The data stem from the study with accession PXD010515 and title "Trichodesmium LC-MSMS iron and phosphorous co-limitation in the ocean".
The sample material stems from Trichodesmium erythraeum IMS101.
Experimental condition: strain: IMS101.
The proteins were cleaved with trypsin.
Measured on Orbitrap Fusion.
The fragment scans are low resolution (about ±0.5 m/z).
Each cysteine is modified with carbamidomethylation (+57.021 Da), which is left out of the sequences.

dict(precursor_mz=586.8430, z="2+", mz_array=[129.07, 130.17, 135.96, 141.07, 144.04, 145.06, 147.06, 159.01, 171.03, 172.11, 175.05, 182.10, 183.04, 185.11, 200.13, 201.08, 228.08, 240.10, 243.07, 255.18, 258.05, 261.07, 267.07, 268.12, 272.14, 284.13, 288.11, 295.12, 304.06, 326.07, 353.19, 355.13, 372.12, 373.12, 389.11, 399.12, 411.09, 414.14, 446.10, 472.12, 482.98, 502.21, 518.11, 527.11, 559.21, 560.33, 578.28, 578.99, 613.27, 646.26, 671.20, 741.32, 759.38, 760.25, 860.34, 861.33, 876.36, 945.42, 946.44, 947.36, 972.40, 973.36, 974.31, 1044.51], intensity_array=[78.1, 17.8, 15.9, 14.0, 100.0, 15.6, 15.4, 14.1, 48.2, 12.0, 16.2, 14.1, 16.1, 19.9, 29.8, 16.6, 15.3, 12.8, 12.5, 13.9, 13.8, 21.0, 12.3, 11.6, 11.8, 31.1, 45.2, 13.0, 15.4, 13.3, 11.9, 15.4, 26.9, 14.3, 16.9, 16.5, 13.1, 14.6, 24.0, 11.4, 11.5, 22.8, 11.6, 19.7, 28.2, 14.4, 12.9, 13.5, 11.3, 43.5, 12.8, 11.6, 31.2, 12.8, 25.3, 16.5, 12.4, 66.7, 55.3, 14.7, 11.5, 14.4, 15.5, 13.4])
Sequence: KVWLSLGNQK (0.99)
Modified residues: none | Formula: C54H89N15O14 | Calculated monoisotopic mass: 1171.6713 Da | Precursor mass error: +0.1 ppm | Cleavages seen: 8 of 9 | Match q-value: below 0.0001 | Taxon: Trichodesmium erythraeum | Measured neutral mass: 1171.671 Da
Fragment assignments: {"129.07": "y1-H2O", "147.06": "y1", "159.01": "Imm-W", "200.13": "a2", "228.08": "b2", "258.05": "y2-NH3", "372.12": "y3-NH3", "389.11": "y3", "414.14": "b3", "446.10": "y4", "527.11": "b4", "559.21": "y5", "646.26": "y6", "741.32": "y7-H2O", "759.38": "y7", "760.25": "y7 isotope", "945.42": "y8", "1044.51": "y9"}